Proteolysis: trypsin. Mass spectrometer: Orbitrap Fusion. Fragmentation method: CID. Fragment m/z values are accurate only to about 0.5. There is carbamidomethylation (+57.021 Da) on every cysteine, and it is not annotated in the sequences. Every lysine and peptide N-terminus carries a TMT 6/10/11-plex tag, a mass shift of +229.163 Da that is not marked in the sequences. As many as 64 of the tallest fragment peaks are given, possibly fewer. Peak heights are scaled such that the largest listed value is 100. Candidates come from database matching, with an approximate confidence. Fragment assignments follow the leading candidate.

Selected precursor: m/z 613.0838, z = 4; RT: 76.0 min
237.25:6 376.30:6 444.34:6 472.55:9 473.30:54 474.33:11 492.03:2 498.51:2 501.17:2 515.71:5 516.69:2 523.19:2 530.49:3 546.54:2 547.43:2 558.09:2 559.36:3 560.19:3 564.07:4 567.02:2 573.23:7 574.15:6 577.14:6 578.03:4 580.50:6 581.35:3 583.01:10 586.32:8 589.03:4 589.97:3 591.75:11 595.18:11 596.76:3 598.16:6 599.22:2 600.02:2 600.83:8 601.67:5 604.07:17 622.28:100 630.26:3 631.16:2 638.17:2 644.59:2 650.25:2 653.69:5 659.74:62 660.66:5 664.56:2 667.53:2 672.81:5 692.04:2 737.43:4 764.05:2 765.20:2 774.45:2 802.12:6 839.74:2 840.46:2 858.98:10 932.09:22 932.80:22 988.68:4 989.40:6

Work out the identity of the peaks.
376.30 = y1 | 473.30 = y2 | 586.32 = y3 | 858.98 = b11++ | 932.80 = b12++ | 474.33 = y2 13C

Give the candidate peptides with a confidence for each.
1. DNDKVDAQEENFLPK, 99%

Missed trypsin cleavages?
Uncut after K4; total 1.

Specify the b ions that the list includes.
b11 and b12.

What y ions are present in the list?
y1, y2 and y3.